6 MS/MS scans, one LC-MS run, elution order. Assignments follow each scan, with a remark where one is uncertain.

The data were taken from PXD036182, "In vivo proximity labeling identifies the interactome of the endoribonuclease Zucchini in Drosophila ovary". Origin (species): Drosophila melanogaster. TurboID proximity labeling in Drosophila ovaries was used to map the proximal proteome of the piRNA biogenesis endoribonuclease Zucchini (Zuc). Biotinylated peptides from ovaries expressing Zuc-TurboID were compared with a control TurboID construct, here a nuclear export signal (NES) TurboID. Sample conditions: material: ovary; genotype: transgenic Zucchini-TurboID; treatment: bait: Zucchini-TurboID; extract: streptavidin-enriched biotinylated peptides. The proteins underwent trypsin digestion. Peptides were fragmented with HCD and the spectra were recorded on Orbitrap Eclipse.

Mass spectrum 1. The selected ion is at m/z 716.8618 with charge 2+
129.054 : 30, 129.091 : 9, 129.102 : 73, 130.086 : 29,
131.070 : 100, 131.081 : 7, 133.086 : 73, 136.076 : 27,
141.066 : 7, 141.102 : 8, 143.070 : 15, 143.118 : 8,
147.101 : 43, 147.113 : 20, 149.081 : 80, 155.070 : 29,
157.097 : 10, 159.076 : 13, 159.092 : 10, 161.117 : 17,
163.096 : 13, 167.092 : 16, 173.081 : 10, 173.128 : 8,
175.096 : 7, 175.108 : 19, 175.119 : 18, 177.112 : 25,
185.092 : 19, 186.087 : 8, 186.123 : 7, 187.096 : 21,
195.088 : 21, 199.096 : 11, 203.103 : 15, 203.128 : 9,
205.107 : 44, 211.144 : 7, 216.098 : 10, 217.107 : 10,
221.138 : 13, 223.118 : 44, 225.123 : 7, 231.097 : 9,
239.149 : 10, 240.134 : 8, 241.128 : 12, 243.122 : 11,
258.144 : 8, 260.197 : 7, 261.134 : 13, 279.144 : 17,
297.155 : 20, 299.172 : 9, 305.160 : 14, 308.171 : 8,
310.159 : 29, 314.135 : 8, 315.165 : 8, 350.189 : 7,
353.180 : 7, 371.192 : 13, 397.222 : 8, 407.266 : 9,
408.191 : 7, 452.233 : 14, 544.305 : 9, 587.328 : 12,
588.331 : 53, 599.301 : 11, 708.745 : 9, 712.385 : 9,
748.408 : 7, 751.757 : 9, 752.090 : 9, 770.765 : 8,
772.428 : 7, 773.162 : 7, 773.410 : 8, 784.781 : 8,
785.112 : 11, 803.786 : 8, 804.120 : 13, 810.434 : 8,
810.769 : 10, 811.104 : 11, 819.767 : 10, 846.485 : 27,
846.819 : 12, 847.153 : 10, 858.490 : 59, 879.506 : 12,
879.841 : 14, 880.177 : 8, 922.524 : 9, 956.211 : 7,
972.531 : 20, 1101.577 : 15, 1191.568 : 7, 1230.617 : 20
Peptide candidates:
#1 TTEENPK[Biotin]FIK | about even
Fragment annotation: y1-H2O 129.102; y1-NH3 130.086; y1 147.113; a2 175.108; b2-H2O 185.092; b2 203.103; y2 260.197; b3-H2O 314.135; y3 407.266; y5 858.490; y6 972.531; y7 1101.577; y8 1230.617

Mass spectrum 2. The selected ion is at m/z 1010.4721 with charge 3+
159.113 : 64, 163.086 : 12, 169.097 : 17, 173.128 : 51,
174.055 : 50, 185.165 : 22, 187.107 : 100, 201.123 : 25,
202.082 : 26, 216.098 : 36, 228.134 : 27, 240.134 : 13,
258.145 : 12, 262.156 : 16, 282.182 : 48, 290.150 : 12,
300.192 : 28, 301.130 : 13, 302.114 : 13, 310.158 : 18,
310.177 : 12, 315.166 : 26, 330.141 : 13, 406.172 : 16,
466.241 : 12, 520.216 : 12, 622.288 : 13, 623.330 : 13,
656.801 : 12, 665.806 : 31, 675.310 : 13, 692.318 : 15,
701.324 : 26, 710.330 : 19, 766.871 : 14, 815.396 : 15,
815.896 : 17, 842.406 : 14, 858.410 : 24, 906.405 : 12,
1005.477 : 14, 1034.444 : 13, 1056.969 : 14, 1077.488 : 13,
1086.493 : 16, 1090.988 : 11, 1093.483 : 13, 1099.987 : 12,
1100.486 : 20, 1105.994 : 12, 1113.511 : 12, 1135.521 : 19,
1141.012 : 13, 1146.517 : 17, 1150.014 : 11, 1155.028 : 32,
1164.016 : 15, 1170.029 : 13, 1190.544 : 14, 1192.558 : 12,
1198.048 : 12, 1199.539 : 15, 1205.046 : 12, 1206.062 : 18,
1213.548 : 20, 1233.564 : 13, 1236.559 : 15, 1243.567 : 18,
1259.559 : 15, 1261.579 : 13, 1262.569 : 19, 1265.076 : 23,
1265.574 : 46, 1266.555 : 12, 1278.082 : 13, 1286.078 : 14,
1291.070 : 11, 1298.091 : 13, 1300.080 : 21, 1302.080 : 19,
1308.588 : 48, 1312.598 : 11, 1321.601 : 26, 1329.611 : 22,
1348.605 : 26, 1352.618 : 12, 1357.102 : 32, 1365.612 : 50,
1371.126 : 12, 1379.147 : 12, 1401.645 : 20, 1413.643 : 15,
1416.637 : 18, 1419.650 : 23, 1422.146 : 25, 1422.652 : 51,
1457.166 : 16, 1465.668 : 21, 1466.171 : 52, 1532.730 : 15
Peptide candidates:
#1 LTTTWQSYC[Carbamidomethyl]EVGDDLDPGSPVKRTM[Oxidation]R picked at isotope +1 | less likely
#2 LTTTWQ[Deamidated]SYC[Carbamidomethyl]EVGDDLDPGSPVKRTM[Oxidation]R | less likely
Deamidation and a 13C precursor both add about 1 Da.
Fragment annotation for the leading candidate: y4(2+) 290.150; y3-NH3 406.172; y19(2+) 1105.994; y20-NH3(2+) 1141.012; y21-NH3(2+) 1205.046; y21(2+) 1213.548; y22-NH3(2+) 1298.091; y23-NH3(2+) 1348.605; y23(2+) 1357.102

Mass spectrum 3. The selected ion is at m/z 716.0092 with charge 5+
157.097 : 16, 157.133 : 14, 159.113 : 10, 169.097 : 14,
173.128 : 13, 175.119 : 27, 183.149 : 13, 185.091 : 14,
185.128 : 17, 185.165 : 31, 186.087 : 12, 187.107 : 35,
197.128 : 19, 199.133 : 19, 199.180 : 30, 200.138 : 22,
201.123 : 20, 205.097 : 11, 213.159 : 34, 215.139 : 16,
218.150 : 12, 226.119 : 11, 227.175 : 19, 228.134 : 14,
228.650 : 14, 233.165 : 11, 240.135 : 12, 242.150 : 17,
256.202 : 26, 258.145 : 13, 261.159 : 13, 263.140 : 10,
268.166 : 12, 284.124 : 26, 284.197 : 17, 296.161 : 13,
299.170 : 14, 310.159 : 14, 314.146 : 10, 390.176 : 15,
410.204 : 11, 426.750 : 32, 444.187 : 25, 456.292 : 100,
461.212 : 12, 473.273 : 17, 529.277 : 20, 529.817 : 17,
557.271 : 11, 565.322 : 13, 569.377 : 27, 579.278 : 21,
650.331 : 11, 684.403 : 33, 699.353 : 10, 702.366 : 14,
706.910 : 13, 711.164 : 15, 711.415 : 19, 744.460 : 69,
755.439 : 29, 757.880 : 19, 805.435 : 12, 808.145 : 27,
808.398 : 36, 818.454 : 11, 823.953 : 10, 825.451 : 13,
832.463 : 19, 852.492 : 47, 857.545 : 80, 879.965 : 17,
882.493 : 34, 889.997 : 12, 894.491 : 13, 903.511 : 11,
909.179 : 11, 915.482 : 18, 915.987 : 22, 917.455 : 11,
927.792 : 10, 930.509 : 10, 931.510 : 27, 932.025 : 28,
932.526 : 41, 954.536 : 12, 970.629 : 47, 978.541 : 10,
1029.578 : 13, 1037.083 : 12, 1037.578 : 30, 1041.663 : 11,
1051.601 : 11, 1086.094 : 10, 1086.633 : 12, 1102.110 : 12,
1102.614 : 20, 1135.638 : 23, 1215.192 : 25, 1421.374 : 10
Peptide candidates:
#1 LLTQ[Deamidated]ARPQLDVFLKYAKVELTPPTPADIPAIR | about even
#2 LLTQARPQ[Deamidated]LDVFLKYAKVELTPPTPADIPAIR | less likely
Same sequence; the site is what is uncertain.
Fragment annotation for the leading candidate: y1 175.119; a2 199.180; b2 227.175; y4(2+) 228.650; internal-PAD 284.124; internal-TPP 296.161; y8(2+) 426.750; y4 456.292; y11-H2O(2+) 565.322; y5 569.377; internal-PPTPAD 579.278; b6 684.403; y7 755.439; y8 852.492; y25(3+) 932.526; b21(2+) 1215.192

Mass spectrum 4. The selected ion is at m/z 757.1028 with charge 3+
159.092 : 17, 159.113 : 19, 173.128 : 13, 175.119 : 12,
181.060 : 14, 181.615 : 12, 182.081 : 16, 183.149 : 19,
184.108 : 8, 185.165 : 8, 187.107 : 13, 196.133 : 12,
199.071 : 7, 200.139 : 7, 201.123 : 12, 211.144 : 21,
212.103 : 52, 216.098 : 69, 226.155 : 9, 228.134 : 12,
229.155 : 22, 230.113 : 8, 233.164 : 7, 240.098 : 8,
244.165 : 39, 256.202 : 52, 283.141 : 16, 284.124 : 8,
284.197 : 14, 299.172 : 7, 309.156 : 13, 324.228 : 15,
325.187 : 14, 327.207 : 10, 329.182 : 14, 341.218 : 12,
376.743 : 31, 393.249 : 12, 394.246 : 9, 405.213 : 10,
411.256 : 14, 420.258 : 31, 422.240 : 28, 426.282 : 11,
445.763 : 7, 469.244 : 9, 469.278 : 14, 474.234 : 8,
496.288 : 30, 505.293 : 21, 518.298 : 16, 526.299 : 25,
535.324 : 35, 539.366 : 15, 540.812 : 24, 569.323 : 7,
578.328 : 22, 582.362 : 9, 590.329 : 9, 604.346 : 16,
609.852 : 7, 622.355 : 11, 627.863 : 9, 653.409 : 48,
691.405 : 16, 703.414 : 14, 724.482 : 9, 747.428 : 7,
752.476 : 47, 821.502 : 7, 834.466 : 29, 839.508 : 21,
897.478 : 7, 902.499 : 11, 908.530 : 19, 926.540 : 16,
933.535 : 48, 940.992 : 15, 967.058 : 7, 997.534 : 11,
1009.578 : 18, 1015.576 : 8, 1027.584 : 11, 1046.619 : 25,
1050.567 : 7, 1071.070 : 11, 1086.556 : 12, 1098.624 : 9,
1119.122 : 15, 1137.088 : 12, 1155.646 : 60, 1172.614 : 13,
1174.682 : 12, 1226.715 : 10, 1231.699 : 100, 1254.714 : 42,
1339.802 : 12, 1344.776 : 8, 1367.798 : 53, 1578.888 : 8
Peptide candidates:
#1 RGVIINVSSTAGVIPNPLLSVY | almost certain
Protein match: RH59310p (spidey, Q9W3N1)
Residues: 185-206
Termini: one end was not made by the enzyme
Fragment annotation: y1 182.081; internal-TAG-H2O 212.103; internal-AGV 228.134; internal-TAG 230.113; internal-PNP 309.156; internal-PLL 324.228; internal-IPN 325.187; b6(2+) 327.207; internal-TAGV 329.182; internal-IIN 341.218; b7(2+) 376.743; b8-H2O(2+) 411.256; b8(2+) 420.258; internal-IPNP 422.240; b4 426.282; b10-H2O(2+) 505.293; internal-PNPLL 535.324; b5 539.366; b11-H2O(2+) 540.812; b12-H2O(2+) 569.323; b12(2+) 578.328; internal-PNPLLS 622.355; b13(2+) 627.863; b6 653.409; y6 691.405; a7 724.482; b7 752.476; b8-H2O 821.502; b8 839.508; y8 902.499; b9-H2O 908.530; b9 926.540; b10-H2O 1009.578; y9 1015.576; b10 1027.584; b11 1098.624; b12 1155.646; a13 1226.715; b13 1254.714; a14 1339.802; b14 1367.798; b16 1578.888

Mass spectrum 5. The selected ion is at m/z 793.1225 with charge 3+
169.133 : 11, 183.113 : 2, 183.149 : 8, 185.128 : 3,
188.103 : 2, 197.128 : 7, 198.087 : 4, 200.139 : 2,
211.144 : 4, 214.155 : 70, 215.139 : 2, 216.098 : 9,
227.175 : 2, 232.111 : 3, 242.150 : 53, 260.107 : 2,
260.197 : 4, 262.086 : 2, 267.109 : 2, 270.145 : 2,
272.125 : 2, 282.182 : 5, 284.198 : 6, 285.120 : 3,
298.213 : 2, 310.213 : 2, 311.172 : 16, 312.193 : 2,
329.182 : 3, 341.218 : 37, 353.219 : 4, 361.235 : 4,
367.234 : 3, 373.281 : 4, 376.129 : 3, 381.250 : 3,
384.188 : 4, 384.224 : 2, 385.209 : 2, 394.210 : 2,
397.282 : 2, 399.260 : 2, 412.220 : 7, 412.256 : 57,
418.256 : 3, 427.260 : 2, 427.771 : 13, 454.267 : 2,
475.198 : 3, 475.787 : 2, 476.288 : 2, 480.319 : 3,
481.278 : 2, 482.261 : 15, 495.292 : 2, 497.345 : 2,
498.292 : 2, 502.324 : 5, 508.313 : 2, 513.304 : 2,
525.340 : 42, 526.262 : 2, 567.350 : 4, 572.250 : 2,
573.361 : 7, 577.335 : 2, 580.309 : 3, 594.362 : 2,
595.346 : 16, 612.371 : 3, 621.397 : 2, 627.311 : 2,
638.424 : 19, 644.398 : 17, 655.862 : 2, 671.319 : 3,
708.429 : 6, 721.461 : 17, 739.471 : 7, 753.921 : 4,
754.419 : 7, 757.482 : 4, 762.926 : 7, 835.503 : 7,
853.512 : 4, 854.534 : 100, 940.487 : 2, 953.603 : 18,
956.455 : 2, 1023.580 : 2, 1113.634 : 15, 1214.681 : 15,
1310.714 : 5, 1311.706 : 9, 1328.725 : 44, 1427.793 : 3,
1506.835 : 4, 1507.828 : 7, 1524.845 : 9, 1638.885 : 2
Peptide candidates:
#1 [Carbamidomethyl]-ALVAIITNPVNTC[Carbamidomethyl]VPIAAEILK | more likely than not
Fragment annotation: internal-PV-CO 169.133; internal-PI-CO 183.149; internal-AI 185.128; internal-TN-CO 188.103; internal-PV 197.128; internal-TN-H2O 198.087; internal-PI 211.144; a2 214.155; internal-IT 215.139; internal-TN 216.098; internal-II 227.175; internal-C[Carbamidomethyl]V-CO 232.111; b2 242.150; internal-C[Carbamidomethyl]V 260.107; y2 260.197; internal-TC[Carbamidomethyl] 262.086; internal-AAE 272.125; internal-PIA 282.182; internal-LVA 284.198; internal-AII 298.213; internal-VPI 310.213; internal-NPV 311.172; internal-ITN 329.182; b3 341.218; internal-PIAA 353.219; y3 373.281; internal-NTC[Carbamidomethyl] 376.129; internal-VPIA 381.250; internal-IAAE 385.209; internal-LVAI 397.282; internal-AIIT 399.260; internal-TNPV 412.220; b4 412.256; y8(2+) 427.771; internal-VNTC[Carbamidomethyl] 475.198; internal-PIAAE 482.261; a5 497.345; y4 502.324; b5 525.340; internal-PVNTC[Carbamidomethyl] 572.250; y5 573.361; internal-PIAAEI 595.346; b6 638.424; y6 644.398; y12-H2O(2+) 655.862; internal-PVNTC[Carbamidomethyl]V 671.319; b7-H2O 721.461; b7 739.471; y14-H2O(2+) 753.921; y14-NH3(2+) 754.419; y7 757.482; y14(2+) 762.926; b8-H2O 835.503; b8 853.512; y8 854.534; y9 953.603; y10 1113.634; y11 1214.681; y12-H2O 1310.714; y12-NH3 1311.706; y12 1328.725; y13 1427.793; y14-H2O 1506.835; y14-NH3 1507.828; y14 1524.845; y15 1638.885

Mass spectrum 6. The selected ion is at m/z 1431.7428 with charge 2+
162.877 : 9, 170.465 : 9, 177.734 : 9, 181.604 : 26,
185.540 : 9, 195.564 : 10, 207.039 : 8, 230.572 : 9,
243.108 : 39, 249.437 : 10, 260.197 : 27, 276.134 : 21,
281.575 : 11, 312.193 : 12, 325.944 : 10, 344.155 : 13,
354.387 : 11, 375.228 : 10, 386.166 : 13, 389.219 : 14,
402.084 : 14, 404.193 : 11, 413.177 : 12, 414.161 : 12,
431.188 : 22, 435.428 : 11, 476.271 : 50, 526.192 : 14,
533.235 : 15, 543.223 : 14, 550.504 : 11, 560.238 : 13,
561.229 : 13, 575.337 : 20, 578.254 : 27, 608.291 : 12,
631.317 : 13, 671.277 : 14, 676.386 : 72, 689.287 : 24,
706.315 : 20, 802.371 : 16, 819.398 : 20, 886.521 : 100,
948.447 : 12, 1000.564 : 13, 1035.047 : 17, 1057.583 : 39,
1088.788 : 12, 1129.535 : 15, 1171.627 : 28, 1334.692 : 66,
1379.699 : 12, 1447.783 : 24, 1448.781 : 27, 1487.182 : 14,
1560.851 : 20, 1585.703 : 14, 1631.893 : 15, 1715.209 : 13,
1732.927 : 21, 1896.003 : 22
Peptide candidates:
#1 STNQFQIFYTALLYNGNPITVTDLK picked at isotope +1 | almost certain
Protein match: V-type proton ATPase subunit S1 (VhaAC45, Q7JR49)
Residues: 198-222
Fragment annotation: internal-NQ 243.108; y2 260.197; internal-QF 276.134; internal-PIT 312.193; internal-TNQ 344.155; y3 375.228; internal-FQI 389.219; internal-QFQ 404.193; b4-H2O 413.177; b4-NH3 414.161; b4 431.188; y4 476.271; b5-H2O 560.238; b5-NH3 561.229; y5 575.337; b5 578.254; y6 676.386; b6-NH3 689.287; b6 706.315; b7-NH3 802.371; b7 819.398; y8 886.521; b8-H2O 948.447; y9 1000.564; y10 1057.583; b9 1129.535; y11 1171.627; y12 1334.692; y13 1447.783; y13 isotope 1448.781; y14 1560.851; y15 1631.893; y16 1732.927; y17 1896.003